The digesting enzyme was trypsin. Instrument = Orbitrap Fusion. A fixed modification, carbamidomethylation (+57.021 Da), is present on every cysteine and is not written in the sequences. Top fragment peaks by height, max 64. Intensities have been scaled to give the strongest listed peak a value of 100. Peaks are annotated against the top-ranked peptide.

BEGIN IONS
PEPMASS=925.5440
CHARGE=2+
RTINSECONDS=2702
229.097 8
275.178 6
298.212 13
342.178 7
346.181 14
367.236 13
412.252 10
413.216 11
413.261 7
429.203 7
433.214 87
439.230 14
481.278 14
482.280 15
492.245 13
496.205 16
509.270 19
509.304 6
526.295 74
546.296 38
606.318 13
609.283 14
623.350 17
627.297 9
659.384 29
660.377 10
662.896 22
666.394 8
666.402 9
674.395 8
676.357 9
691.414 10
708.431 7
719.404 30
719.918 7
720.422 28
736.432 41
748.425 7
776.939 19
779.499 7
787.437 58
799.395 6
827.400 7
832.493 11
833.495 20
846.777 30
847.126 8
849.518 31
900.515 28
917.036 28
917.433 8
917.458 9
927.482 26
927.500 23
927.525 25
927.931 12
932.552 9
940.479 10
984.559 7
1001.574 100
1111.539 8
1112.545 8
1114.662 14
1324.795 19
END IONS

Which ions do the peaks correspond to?
346.181 (y3 +GNR), 433.214 (y4 +S), 546.296 (y5 +L), 659.384 (y6 +L), 787.437 (y7 +Q), 900.515 (y8 +L), 1001.574 (y9 +T), 1114.662 (y10 +I), 1324.795 (y12 +PL), 662.896 (y12^2), 719.918 (y13^2 +N), 776.939 (y14^2 +N), 833.495 (y15^2 +I), 298.212 (b3 +IAI), 412.252 (b4 +N), 526.295 (b5 +N), 623.350 (b6 +P), 736.432 (b7 +L), 849.518 (b8 +I), 984.559 (y9-NH3), 509.270 (b5-NH3), 606.318 (b6-NH3), 719.404 (b7-NH3), 832.493 (b8-NH3), 932.552 (b9-H2O), 917.036 (precursor-NH3^2), 342.178 (int INN), 439.230 (int INNP)

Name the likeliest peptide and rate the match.
IAINNPLITLQLLSGNR
How sure: confident

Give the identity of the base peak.
The ion y9 gives the peak at m/z 1001.574; it corresponds to the last 9 residues (TLQLLSGNR), charge 1+.

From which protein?
Gliding motility-associated C-terminal domain-containing protein (SAMN02927916_2528, A0ABY0LRL8, Flavobacterium anhuiense), residues 549 to 565.

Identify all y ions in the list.
y3, y4, y5, y6, y7, y8, y9, y10, y12, y13, y14 and y15.